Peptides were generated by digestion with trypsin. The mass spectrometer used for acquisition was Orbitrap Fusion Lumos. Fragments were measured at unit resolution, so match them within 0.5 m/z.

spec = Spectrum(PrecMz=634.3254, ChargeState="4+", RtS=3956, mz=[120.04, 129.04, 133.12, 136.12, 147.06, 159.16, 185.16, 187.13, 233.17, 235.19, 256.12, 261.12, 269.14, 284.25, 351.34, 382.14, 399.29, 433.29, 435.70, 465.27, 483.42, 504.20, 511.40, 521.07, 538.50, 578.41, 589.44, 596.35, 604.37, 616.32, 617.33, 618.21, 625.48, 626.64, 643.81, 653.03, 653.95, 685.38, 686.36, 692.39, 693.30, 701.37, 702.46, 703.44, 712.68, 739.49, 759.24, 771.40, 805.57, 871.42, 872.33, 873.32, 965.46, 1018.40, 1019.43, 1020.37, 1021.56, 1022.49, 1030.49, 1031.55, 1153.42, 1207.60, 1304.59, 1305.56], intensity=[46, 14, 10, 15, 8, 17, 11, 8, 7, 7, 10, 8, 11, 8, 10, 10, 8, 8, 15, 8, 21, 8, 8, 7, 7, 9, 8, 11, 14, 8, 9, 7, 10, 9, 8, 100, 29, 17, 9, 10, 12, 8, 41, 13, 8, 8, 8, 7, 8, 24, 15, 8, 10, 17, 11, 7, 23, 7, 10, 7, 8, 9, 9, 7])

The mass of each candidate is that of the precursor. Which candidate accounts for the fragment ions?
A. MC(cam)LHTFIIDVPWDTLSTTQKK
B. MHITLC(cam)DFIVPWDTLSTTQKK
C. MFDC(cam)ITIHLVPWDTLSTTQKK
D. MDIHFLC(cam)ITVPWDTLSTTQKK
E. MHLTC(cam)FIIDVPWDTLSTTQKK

B, sequence MHITLC(cam)DFIVPWDTLSTTQKK. Matches among the b and y ions: 15 for A, 20 for B, 17 for C, 17 for D and 17 for E.

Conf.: very strong
Fragment ions: F immonium at 120.04; y1 at 147.06; W immonium at 159.16; b2 at 269.14; b3 at 382.14; b4-H2O at 465.27; y4 at 504.20; y9 2+ at 511.40; b5-H2O at 578.41; b5 at 596.35; y10 2+ at 604.37; y11-H2O 2+ at 643.81; y11 2+ at 653.03; y6 at 692.39; y12 2+ at 702.46; y13 2+ at 759.24; y7 at 805.57; b7 at 871.42; b7 isotope at 872.33; b16 2+ at 965.46; b8 at 1018.40; b8 isotope at 1019.43; y9 at 1021.56; y9 isotope at 1022.49; y10 at 1207.60; y11 at 1304.59; y11 isotope at 1305.56